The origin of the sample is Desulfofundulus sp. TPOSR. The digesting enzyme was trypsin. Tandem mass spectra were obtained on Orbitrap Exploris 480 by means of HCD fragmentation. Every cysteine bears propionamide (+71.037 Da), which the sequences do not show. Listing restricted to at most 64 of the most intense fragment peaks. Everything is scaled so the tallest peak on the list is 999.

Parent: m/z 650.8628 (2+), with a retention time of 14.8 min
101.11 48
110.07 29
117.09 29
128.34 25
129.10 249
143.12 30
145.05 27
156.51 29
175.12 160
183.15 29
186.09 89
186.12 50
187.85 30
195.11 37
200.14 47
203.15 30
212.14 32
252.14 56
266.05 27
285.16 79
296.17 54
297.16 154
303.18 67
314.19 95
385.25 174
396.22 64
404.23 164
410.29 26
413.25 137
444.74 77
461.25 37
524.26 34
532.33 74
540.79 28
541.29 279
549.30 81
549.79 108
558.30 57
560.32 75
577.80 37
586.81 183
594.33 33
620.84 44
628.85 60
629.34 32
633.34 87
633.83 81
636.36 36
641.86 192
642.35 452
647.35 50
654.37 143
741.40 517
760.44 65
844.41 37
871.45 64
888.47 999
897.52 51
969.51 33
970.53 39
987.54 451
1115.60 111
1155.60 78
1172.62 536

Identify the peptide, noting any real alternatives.
KGQVFSLHTQR
Match confidence: 0.99

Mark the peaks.
888.47  y(7)
1172.62  y(10)
741.40  y(6)
642.35  precursor-NH3^2+
987.54  y(8)
541.29  y(4)
641.86  precursor-H2O^2+
586.81  y(10)^2+
385.25  a(4)
404.23  y(3)
175.12  y(1)
297.16  b(3)-NH3
654.37  y(5)
413.25  b(4)
1115.60  y(9)
549.79  y(9)-NH3^2+
314.19  b(3)
186.09  GQ internal
549.30  y(9)-H2O^2+
285.16  GQV internal
1155.60  y(10)-NH3
444.74  y(7)^2+
560.32  b(5)
532.33  a(5)
303.18  y(2)
760.44  b(7)
396.22  b(4)-NH3
871.45  y(7)-NH3
558.30  y(9)^2+
296.17  b(3)-H2O
647.35  b(6)
186.12  b(2)
101.11  a(1)
577.80  y(10)-H2O^2+
636.36  y(5)-H2O
524.26  y(4)-NH3
629.34  b(6)-H2O
110.07  H immonium